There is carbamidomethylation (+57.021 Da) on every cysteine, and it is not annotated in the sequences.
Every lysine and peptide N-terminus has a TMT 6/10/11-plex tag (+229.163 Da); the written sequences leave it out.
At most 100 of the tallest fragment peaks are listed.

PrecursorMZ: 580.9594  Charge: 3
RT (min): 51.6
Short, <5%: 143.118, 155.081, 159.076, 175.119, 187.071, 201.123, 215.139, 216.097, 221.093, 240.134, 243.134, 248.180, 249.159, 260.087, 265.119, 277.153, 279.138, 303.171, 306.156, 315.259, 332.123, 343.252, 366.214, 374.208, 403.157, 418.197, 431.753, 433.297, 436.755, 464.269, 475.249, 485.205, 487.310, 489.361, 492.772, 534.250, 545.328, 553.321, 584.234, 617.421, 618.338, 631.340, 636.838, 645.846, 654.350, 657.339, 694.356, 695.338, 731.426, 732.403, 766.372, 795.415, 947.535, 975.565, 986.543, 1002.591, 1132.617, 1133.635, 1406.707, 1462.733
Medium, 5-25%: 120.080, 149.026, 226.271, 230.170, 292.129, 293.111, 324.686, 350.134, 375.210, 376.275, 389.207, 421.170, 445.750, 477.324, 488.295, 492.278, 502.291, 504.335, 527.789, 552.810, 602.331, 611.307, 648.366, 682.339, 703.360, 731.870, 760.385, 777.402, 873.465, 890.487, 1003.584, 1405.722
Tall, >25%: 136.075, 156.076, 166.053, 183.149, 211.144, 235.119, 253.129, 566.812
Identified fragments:
m/z 166.053: y1 +M(ox)
m/z 279.138: y2 +I
m/z 648.366: b3 +RFD
m/z 324.686: b3^2
m/z 777.402: b4 +E
m/z 389.207: b4^2
m/z 890.487: b5 +I
m/z 445.750: b5^2
m/z 1003.584: b6 +L
m/z 502.291: b6^2
m/z 1132.617: b7 +E
m/z 566.812: b7^2
m/z 602.331: b8^2 +A
m/z 645.846: b9^2 +S
m/z 1405.722: b10 +D
m/z 703.360: b10^2
m/z 1462.733: b11 +G
m/z 731.870: b11^2
m/z 215.139: y2-CH4SO
m/z 631.340: b3-NH3
m/z 760.385: b4-NH3
m/z 873.465: b5-NH3
m/z 986.543: b6-NH3
m/z 636.838: b9-H2O^2
m/z 694.356: b10-H2O^2
m/z 260.087: int(SDG)
m/z 120.080: immonium F
m/z 230.170: intact tag
Leading candidate: RFDEILEASDGIM(ox) - 99%
Formula: C72[13C]4H122N17[15N]O26S; Error: -2.2 ppm; Bond coverage: 10 of 12; Source protein: Pyruvate kinase PKM (PKM, P14618); Protein's organism: Homo sapiens; Precursor neutral mass: 1739.856 Da; Order not fixed by the main ion series: R1-D3

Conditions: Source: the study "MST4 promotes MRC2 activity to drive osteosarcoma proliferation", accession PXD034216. The sample was sourced from Homo sapiens. Sample conditions: strain: SaOS-2; material: osteosarcoma cells; tmt mix: MST4 overexpression and empty vector control, three replicates each. Proteins were proteolysed with trypsin. Recorded with HCD fragmentation (instrument: Orbitrap Fusion).